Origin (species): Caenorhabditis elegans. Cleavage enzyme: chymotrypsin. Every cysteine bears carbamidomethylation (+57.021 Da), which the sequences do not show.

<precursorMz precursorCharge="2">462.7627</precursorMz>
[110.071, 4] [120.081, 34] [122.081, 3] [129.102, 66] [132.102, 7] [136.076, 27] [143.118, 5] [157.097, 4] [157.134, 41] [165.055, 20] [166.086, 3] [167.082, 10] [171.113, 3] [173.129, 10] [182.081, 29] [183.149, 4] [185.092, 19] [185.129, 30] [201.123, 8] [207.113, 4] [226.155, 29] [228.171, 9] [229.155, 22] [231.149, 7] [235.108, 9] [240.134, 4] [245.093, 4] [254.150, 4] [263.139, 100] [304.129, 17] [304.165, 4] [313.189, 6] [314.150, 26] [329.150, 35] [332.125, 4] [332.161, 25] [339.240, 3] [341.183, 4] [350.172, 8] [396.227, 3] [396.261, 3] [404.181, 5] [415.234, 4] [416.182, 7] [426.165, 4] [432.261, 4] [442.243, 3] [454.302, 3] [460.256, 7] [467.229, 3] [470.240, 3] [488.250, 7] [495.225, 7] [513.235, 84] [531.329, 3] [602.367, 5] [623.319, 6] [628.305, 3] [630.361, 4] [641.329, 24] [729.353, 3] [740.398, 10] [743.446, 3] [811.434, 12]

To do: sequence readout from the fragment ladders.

The precursor is at m/z 462.7627, its charge is 2+, and its neutral mass is 923.511 Da.

From the C-terminus, the y series, with water plus one proton (19.018) as its origin:
y1 182.081: +163.063 = Y
y2 329.150: +147.069 = F
y3 416.182: +87.032 = S
y4 513.235: +97.053 = P
y5 641.329: +128.094 = K
y6 740.398: +99.069 = V
y7 811.434: +71.036 = A
Step from the final y ion to the whole peptide (MH+): 113.08 = L/I

We read the b series from the N-terminus, starting from a proton (1.007):
b2 185.129: +184.122 = maybe A + L/I; order not shown
b 743.446: +558.317 = a gap that this step does not resolve
How far from the last b ion to MH+ minus water? 163.06 = Y

Peptide match IAVKPSFY; calc. mass 923.512 Da. Note that the steps do not separate L from I.

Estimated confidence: very high
Explained peaks: 513.24: y4, 157.13: a2, 329.15: y2, 120.08: F immonium, 185.13: b2, 182.08: y1, 136.08: Y immonium, 314.15: int PSF-H2O, 332.16: int PSF, 641.33: y5, 811.43: y7, 740.40: y6, 460.26: int KPSF, 495.23: y4-H2O, 416.18: y3, 313.19: int KPS, 623.32: y5-H2O, 396.26: int AVKP, 743.45: b7